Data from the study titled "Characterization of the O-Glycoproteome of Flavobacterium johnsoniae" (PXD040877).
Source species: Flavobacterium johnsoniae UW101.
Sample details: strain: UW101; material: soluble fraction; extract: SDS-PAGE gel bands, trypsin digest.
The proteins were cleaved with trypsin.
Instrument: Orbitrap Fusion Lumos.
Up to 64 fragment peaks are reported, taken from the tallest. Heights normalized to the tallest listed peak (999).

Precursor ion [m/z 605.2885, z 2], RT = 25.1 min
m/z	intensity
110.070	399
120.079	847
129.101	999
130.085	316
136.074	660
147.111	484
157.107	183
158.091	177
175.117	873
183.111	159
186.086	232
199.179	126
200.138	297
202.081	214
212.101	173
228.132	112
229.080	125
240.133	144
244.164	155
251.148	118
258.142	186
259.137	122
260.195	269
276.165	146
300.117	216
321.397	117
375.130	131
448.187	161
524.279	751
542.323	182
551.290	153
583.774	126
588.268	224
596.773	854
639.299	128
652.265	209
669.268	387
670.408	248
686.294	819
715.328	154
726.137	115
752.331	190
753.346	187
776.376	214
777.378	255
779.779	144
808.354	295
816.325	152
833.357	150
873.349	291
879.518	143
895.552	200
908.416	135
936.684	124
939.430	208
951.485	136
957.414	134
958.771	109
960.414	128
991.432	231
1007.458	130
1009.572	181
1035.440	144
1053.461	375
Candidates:
  RNWNDFTTR - 99%
Modified residues: none | Theoretical neutral mass: 1208.5687 Da | Cleavages seen: 8 of 8 | Protein match: beta-N-acetylhexosaminidase (Fjoh_2039, A5FIA4) | Residues: 516-524 | Protein's organism: Flavobacterium johnsoniae | Precursor neutral mass: 1208.562 Da | Order not shown by the fragments: none
Annotation:
175.117  y1
276.165  y2
524.279  y4
639.299  y5
753.346  y6
939.430  y7
1053.461  y8
686.294  b5
833.357  b6
1035.440  b8
157.107  y1-H2O
158.091  y1-NH3
259.137  y2-NH3
669.268  b5-NH3
816.325  b6-NH3
1007.458  a8
596.773  p-NH3++
120.079  immonium F